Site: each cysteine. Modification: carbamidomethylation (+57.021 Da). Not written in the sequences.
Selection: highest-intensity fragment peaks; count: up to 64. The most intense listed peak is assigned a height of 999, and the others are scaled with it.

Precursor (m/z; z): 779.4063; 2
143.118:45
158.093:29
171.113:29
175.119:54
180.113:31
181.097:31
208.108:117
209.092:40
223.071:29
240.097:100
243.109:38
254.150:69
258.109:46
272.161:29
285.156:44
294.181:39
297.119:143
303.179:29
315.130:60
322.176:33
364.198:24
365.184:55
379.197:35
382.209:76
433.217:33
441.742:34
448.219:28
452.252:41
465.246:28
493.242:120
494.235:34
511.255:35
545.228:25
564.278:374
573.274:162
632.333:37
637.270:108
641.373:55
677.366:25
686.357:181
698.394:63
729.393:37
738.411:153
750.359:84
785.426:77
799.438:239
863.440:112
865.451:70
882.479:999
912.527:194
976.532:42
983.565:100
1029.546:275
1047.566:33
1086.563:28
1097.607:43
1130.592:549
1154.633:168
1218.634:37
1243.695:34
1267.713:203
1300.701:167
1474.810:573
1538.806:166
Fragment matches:
- 175.119: y1
- 303.179: y2
- 641.373: y5
- 698.394: y6
- 785.426: y7
- 882.479: y8
- 441.742: y8++
- 1029.546: y9
- 1130.592: y10
- 1300.701: y12
- 258.109: b2
- 315.130: b3
- 158.093: y1-NH3
- 865.451: y8-NH3
- 240.097: b2-H2O
- 297.119: b3-H2O
- 511.255: b5-H2O
- 143.118: internal GI-CO
- 171.113: internal GI
- 254.150: internal GIT-H2O
- 272.161: internal GIT
- 452.252: internal PSGPL
Likeliest peptide: EQGITFPSGPLQQR [99%]
PTMs: none; Elemental formula: C68H108N20O22; Intensity explained: 43%; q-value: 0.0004; Protein: Uncharacterized protein (g.27358, A0A1B6GA85); Observed mass: 1556.798 Da; Order not fixed by the main ion series: E1-Q2, P10-Q12

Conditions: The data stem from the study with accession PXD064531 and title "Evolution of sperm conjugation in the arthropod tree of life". Recorded for this sample: organism: Lepyronia quadrangularis; material: spermatostyles (pooled from several males); extract: SDS-PAGE gel slice, in-gel tryptic digest; fraction: gel slice 1. The digestion used trypsin. Spectra from Orbitrap Fusion Lumos.